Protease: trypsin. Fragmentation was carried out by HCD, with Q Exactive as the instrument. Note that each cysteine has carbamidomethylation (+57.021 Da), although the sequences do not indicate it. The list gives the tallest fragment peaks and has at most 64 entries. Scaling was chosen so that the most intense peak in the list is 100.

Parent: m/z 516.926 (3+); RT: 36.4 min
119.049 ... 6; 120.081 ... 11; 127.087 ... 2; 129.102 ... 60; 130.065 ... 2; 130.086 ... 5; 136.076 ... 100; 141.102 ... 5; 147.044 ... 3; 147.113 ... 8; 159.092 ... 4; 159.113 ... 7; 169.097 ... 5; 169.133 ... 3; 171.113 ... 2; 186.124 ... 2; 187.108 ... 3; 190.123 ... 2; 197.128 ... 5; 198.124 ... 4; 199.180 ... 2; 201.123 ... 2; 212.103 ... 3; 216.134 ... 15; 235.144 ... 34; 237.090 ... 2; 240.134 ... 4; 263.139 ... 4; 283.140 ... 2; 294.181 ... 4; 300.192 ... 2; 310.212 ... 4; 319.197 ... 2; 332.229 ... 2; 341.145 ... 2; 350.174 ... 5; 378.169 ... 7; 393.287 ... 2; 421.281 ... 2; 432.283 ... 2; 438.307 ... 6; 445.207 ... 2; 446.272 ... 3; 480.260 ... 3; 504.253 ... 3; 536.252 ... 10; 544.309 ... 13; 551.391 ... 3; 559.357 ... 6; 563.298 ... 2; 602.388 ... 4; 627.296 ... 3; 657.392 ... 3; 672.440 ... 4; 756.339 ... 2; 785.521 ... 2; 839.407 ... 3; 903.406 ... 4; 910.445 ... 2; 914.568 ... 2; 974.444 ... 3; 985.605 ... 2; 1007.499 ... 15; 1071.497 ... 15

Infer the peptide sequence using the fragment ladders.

The precursor m/z of 516.926 at charge 3+ translates to a neutral mass of 1547.756 Da.

From a start of water plus a proton (19.018), the y ions read from the C-terminal end:
y1 147.113: +128.095 = K
y2 294.181: +147.068 = F
y3 480.260: +186.079 = W
y4 627.296: +147.036 = M(+15.99)
y5 756.339: +129.043 = E
y6 903.406: +147.067 = F
y7 974.444: +71.038 = A
y8 1071.497: +97.053 = P
The gap from the last y ion to the whole peptide (MH+) is 477.27, which corresponds to a gap that this step does not resolve

Start at 1.007 (a proton) and follow the b series from the N-terminus:
b2 263.139: +262.132 = a gap that could be V + Y
b3 350.174: +87.035 = S

Joining the ladders at b 350.174 and y 1071.497: 128.10 = K

These steps get as far as [gap 262.132]SKPAFEM[+15.9949]WFK, leaving the gaps open.

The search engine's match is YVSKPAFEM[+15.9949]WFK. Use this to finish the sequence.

262.132: YV, 262.132 by calculation
Whole peptide: calculated 1547.748 Da, measured 1547.756.

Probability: 99%
Interpreted peaks:
120.081  immonium F
129.102  y1-H2O
130.086  y1-NH3
136.076  immonium Y
141.102  internal PA-CO
147.113  y1
159.092  immonium W
159.113  internal VS-CO
169.097  internal PA
187.108  internal VS
198.124  internal SK-H2O
216.134  internal SK
235.144  a2
263.139  b2
294.181  y2
350.174  b3
445.207  internal PAFE
480.260  y3
504.253  y8-CH4SO 2+
536.252  y8 2+
563.298  y4-CH4SO
627.296  y4
756.339  y5
839.407  y6-CH4SO
903.406  y6
910.445  y7-CH4SO
974.444  y7
1007.499  y8-CH4SO
1071.497  y8